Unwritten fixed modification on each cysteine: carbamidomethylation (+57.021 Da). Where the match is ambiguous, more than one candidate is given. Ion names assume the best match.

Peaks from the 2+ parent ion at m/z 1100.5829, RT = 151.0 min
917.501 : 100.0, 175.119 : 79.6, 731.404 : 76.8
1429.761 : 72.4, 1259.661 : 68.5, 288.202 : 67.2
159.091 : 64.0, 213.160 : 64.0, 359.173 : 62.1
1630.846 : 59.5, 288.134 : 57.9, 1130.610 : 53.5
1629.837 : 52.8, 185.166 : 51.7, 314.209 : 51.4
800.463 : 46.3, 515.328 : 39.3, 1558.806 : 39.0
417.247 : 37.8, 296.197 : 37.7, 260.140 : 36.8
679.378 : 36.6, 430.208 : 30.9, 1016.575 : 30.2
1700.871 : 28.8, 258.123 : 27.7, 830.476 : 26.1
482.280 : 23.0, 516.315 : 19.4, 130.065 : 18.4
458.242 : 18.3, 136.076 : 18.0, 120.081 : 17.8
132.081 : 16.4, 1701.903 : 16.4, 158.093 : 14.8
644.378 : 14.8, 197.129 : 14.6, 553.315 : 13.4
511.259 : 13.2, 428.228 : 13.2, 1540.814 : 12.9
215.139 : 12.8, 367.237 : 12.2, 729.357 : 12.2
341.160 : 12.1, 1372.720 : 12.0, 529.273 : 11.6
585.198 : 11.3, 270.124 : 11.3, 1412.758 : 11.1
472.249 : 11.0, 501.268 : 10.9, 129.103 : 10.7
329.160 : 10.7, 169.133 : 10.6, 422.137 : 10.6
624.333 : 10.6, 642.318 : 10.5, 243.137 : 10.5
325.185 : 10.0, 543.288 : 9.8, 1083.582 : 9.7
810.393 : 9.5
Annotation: 175.119 y1 +R, 288.202 y2 +L, 417.247 y3 +E, 516.315 y4 +V, 644.378 y5 +Q, 731.404 y6 +S, 830.476 y7 +V, 917.501 y8 +S, 1016.575 y9 +V, 1130.610 y10 +N, 1259.661 y11 +E, 1372.720 y12 +L, 1429.761 y13 +G, 1558.806 y14 +E, 1629.837 y15 +A, 1700.871 y16 +A, 213.160 b2 +VI, 314.209 b3 +T, 158.093 y1-NH3, 1412.758 y13-NH3, 1540.814 y14-H2O, 296.197 b3-H2O, 482.280 b4-H2O, 553.315 b5-H2O, 185.166 a2, 197.129 internal IT-H2O, 215.139 internal IT, 258.123 internal WA, 260.140 internal TW-CO, 270.124 internal TW-H2O, 288.134 internal TW, 329.160 internal WAA, 341.160 internal TWA-H2O, 359.173 internal TWA, 430.208 internal TWAA, 159.091 Imm-W, 1630.846 y15 M+1
ID: VITWAAEGLENVSVSQVELR
Probability: 0.99
PTMs: none
Chemical formula: C97H158N26O32
Theoretical neutral mass: 2199.1535 Da
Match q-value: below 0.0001
Species: Proteus mirabilis
Measured neutral mass: 2199.151 Da

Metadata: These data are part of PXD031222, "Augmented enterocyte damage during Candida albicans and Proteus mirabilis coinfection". Species in the dataset: Candida albicans and Proteus mirabilis HI4320. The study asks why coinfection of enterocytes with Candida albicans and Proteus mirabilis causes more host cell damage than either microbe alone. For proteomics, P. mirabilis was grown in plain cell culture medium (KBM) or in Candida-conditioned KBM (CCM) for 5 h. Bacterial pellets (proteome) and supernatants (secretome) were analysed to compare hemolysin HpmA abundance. Sample conditions: strain: HI4320; medium: KBM cell culture medium; treatment: none (unconditioned medium); time: 5 h. The digesting enzyme was trypsin. Acquired on Q Exactive HF.